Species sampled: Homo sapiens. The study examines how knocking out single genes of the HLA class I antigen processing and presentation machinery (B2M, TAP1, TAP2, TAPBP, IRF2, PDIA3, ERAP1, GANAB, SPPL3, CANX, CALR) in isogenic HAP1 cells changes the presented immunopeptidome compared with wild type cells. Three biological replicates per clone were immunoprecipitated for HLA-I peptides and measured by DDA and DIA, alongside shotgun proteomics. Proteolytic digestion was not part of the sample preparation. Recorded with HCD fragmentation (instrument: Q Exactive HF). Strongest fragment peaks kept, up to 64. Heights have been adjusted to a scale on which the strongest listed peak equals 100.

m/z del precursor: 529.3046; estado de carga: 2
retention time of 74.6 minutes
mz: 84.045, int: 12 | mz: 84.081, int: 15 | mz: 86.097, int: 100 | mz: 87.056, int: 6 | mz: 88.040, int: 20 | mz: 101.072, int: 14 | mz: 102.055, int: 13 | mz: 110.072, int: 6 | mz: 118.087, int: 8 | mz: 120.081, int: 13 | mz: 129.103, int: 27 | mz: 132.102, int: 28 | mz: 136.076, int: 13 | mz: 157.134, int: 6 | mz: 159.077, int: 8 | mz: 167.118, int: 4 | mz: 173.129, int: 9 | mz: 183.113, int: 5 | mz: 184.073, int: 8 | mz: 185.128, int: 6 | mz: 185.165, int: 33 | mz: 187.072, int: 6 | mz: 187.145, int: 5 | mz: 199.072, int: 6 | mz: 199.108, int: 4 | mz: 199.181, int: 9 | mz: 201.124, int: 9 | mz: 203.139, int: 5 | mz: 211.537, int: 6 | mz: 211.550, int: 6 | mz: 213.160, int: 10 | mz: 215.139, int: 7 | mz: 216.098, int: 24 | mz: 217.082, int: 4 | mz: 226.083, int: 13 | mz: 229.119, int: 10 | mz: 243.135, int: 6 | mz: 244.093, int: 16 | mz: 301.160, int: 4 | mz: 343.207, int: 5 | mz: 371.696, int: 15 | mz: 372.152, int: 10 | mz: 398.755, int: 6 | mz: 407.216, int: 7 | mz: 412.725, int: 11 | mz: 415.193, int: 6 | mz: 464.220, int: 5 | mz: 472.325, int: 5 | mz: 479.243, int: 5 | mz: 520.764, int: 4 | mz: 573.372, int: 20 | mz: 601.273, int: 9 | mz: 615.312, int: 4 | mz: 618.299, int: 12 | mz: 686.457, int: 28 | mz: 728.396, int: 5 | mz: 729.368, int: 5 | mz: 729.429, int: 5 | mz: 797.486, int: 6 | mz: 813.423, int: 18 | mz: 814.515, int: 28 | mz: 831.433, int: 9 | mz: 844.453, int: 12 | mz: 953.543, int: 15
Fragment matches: 132.102 y1 +L; 472.325 y4 +RAI; 573.372 y5 +T; 686.457 y6 +L; 814.515 y7 +Q; 244.093 b2 +NE; 372.152 b3 +Q; 371.696 b6(2+) +LTR; 813.423 b7 +A; 407.216 b7(2+); 797.486 y7-17; 398.755 y7-18(2+); 226.083 b2-18; 87.056 a1; 216.098 a2; 157.134 internal-AI-28; 185.128 internal-AI; 187.145 internal-LT-28; 215.139 internal-LT; 84.045 imm E-18; 86.097 imm L/I; 101.072 imm Q; 102.055 imm E
Call: NEQLTRAIL
Estimated confidence: 0.99
Formula: C45H80N14O15; Precursor mass error: +1.8 ppm; Share of listed intensity explained: 52%; Bond coverage: 7 of 8; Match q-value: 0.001; From protein: MICOS complex subunit MIC19 (CHCHD3, Q9NX63); Residues: 99-107; Measured neutral mass: 1056.595 Da; Residues the ladder does not order: N1-E2